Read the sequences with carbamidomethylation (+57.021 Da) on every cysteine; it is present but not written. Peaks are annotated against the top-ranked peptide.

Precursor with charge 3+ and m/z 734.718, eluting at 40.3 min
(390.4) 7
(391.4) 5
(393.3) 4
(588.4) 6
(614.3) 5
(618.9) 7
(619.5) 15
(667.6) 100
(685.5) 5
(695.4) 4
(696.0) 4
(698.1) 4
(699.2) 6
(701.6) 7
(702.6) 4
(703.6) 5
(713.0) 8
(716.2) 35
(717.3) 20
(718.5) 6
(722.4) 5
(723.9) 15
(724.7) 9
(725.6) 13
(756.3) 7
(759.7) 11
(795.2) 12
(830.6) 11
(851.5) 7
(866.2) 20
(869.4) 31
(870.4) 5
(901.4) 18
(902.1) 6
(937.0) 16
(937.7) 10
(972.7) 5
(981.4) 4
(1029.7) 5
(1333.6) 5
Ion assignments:
390.4,y3 +KDK
618.9,y11++
1333.6,y12 +P
667.6,y12++
723.9,y13++ +L
759.7,y14++ +A
795.2,y15++ +A
830.6,y16++ +A
866.2,y17++ +A
901.4,y18++ +A
937.0,y19++ +A
972.7,y20++ +A
1029.7,y22++ +GG
614.3,b9
685.5,b10 +A
756.3,b11 +A
869.4,b12 +L
851.5,b12-H2O
725.6,b18-H2O++
870.4,b12 isotope
Peptide call: SGGGAAAAAAALPPPPPISEEKDK
Reliability: 0.99
Alternatives: -
Elemental formula: C96H156N26O33 | Monoisotopic mass: 2201.1328 Da | Bonds covered: 12 of 23 | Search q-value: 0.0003 | Residues the ladder does not order: S1-G2, P14-E21, K22-K24

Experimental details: The sample was sourced from Trypanosoma brucei. Sample conditions: material: bloodstream-form cells, affinity-purified protein complexes; extract: tandem affinity purification eluate. The digesting enzyme was trypsin. The instrument was LTQ Orbitrap, and the fragmentation method was CID. Expect fragment mass errors of up to 0.5 m/z.